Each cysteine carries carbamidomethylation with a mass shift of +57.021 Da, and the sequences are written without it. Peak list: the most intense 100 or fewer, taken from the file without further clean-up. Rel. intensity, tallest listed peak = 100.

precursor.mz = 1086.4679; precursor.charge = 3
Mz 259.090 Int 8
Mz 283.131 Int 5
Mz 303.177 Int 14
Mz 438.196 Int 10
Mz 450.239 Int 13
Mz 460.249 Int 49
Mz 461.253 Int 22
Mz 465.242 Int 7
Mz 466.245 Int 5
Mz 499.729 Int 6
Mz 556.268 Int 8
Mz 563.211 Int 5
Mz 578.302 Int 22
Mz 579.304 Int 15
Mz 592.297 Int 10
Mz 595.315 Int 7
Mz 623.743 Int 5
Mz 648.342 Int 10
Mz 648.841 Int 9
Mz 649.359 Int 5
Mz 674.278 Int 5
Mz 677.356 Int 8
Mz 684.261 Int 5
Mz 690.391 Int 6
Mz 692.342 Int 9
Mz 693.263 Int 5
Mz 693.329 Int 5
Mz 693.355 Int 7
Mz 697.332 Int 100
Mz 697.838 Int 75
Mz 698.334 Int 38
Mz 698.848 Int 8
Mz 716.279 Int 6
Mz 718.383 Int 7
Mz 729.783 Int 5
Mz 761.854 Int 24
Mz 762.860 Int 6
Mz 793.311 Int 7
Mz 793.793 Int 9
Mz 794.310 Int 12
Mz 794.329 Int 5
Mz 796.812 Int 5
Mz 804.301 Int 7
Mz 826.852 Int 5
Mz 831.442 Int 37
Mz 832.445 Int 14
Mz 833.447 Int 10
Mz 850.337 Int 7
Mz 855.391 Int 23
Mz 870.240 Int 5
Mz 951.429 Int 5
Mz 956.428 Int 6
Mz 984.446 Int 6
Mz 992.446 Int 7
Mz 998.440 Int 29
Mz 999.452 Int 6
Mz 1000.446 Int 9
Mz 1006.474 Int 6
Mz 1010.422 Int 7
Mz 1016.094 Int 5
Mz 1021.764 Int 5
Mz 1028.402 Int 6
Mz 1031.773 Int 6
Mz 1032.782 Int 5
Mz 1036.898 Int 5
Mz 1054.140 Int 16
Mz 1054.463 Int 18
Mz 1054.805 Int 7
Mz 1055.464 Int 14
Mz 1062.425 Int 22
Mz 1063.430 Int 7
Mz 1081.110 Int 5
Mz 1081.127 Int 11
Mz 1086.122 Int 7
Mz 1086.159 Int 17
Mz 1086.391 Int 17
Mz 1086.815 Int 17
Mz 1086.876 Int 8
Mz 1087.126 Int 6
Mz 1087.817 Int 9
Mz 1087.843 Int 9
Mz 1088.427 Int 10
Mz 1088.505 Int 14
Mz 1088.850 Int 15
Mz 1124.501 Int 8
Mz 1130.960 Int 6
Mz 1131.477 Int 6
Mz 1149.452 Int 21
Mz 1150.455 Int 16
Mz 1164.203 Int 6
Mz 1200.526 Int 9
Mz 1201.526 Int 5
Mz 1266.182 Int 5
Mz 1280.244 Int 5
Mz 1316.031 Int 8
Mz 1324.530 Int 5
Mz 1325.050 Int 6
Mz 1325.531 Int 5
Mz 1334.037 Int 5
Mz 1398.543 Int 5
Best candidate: DPPQECSTFSPTDSGEEPGQLS[Phospho]PGVQFQR, 0.90
Chemical formula: C134H202N37O54PS | Mass error: +5.0 ppm | Matched intensity: 43% | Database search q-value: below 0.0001 | Source protein: Cyclin-dependent kinase 18 (CDK18, Q07002) | Protein's organism: Homo sapiens | Measured neutral mass: 3256.382 Da | Order not shown by the fragments: D1-Q4, E5-F9, P11-E16, P18-Q20, P23-V25, Q28-R29
Peaks accounted for: 303.177 y2, 438.196 b4, 450.239 y3, 499.729 y8²⁺, 556.268 y9²⁺, 578.302 y4, 579.304 y4 13C, 648.342 y12-H3PO4²⁺, 648.841 y12-H3PO4²⁺ 13C, 697.332 y12²⁺, 697.838 y12²⁺ 13C, 698.334 y12²⁺ 13C2, 761.854 y13²⁺, 831.442 y7, 832.445 y7 13C, 833.447 y7 13C2, 998.440 y8, 999.452 y8 13C, 1062.425 b9, 1063.430 b9 13C, 1149.452 b10, 1150.455 b10 13C

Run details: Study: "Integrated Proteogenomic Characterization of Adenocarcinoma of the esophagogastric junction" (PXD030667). The specimen is from Homo sapiens. The sample was digested using trypsin. MS/MS acquired on autoflex.